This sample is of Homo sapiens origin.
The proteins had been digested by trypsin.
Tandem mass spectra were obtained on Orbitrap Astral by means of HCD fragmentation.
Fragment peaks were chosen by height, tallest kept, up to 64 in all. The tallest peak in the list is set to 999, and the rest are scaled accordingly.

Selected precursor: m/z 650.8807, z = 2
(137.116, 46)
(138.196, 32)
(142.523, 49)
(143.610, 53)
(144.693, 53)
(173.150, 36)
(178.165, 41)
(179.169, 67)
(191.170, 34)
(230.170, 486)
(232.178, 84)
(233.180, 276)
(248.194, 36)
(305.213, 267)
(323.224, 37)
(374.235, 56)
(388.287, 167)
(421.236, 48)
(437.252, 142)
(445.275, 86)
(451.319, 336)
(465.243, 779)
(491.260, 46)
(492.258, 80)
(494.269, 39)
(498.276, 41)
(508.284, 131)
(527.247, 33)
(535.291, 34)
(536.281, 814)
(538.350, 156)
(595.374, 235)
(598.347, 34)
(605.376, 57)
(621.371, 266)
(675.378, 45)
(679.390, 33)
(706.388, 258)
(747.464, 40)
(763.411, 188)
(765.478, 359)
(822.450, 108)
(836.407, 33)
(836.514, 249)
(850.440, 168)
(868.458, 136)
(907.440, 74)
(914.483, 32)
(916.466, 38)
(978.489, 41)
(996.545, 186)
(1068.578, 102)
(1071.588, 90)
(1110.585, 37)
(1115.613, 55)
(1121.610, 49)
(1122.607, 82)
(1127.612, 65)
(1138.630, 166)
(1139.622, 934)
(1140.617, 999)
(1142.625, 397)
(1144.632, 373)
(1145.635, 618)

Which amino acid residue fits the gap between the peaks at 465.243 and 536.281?
With a residue mass of 71.037, alanine (A) matches the gap of 71.038.

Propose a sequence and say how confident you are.
(tmtpro)-C(cam)ALGGSK(tmtpro)
Confidence: strong, 90%
Lower-ranked matches: -

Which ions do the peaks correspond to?
451.319 (y(1)); 538.350 (y(2)); 595.374 (y(3)); 765.478 (y(5)); 836.514 (y(6)); 465.243 (b(1)); 536.281 (b(2)); 706.388 (b(4)); 763.411 (b(5)); 850.440 (b(6)); 747.464 (y(5)-H2O); 374.235 (y(5)-H2O(2+)); 437.252 (a(1)); 508.284 (a(2)); 621.371 (a(3)); 822.450 (a(6)); 305.213 (tag ion)